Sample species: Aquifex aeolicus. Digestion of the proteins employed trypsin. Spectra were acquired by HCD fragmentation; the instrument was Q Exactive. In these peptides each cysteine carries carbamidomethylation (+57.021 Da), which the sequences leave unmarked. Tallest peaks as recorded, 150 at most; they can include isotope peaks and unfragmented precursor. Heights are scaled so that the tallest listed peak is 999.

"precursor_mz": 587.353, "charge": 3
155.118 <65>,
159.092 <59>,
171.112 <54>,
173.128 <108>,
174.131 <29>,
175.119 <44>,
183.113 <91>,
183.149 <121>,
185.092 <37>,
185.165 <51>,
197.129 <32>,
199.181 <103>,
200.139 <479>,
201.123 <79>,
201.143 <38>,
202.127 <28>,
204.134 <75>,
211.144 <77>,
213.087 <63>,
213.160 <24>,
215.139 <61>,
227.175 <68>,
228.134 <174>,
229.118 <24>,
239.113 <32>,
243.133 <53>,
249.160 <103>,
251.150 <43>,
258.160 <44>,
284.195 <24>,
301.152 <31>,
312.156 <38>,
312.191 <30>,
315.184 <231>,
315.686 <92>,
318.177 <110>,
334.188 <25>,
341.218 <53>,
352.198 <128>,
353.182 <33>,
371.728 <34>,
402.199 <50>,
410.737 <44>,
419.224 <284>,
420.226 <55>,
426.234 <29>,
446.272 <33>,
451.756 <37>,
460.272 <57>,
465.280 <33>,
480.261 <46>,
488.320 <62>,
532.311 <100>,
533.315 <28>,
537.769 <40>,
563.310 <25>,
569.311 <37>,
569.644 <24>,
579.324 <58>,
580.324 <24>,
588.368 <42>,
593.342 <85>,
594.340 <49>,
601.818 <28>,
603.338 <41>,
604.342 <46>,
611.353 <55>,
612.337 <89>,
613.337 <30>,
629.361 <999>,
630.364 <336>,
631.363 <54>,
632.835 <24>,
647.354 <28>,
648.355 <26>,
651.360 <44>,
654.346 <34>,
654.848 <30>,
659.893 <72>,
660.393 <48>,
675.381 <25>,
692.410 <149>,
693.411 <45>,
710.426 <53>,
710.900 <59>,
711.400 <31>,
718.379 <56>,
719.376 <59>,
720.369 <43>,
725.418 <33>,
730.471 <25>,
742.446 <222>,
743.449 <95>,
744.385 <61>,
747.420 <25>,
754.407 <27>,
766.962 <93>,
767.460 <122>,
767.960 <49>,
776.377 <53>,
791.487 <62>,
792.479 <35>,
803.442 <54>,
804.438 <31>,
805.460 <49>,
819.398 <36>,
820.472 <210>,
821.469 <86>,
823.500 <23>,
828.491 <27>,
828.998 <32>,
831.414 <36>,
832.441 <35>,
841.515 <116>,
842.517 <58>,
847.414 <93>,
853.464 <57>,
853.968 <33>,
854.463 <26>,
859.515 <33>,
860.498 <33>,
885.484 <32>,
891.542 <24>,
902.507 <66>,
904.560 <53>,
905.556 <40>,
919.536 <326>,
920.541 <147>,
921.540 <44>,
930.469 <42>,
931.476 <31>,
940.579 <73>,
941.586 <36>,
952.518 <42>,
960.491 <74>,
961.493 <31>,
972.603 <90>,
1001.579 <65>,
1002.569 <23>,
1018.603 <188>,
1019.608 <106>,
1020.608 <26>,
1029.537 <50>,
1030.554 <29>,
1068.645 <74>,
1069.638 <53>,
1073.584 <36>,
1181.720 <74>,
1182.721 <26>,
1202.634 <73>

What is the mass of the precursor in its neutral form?
1759.037 Da, the result of (m/z minus 1.00728) times 3.

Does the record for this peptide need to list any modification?
None.

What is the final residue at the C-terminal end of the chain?
It is lysine (K).

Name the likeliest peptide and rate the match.
NLLTHLQVVLPITNGK
Match probability: 99%

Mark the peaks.
183.149  internal LP-CO
185.165  internal VL-CO
197.129  internal LT-H2O
199.181  internal LL-CO
200.139  a2
201.143  a2 M+1
204.134  y2
211.144  internal LP
213.160  internal VL
215.139  internal LT
227.175  internal LL
228.134  b2
239.113  internal TH
251.150  internal HL
301.152  y3-NH3
312.191  internal PIT
315.184  y6^2
315.686  y6^2 M+1
318.177  y3
334.188  internal LTH-H2O
341.218  b3
352.198  internal LTH
371.728  y7^2
402.199  y4-NH3
410.737  b7^2
419.224  y4
420.226  y4 M+1
426.234  internal PITN
451.756  b8-NH3^2
460.272  b8^2
465.280  internal LLTH
532.311  y5
533.315  y5 M+1
579.324  b5
580.324  b5 M+1
611.353  y6-H2O
612.337  y6-NH3
613.337  y6-NH3 M+1
629.361  y6
630.364  y6 M+1
631.363  y6 M+2
659.893  y12^2
660.393  y12^2 M+1
675.381  b6-NH3
692.410  b6
693.411  b6 M+1
710.426  y13^2
725.418  y7-NH3
742.446  y7
743.449  y7 M+1
766.962  y14^2
767.460  y14^2 M+1
767.960  y14^2 M+2
803.442  b7-NH3
804.438  b7-NH3 M+1
820.472  b7
821.469  b7 M+1
823.500  y15^2
841.515  y8
842.517  y8 M+1
891.542  a8
902.507  b8-NH3
919.536  b8
920.541  b8 M+1
921.540  b8 M+2
940.579  y9
941.586  y9 M+1
1001.579  b9-NH3
1018.603  b9
1019.608  b9 M+1
1020.608  b9 M+2
1068.645  y10
1181.720  y11
1182.721  y11 M+1

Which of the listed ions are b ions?
b2, b3, b5, b6, b7, b8 and b9.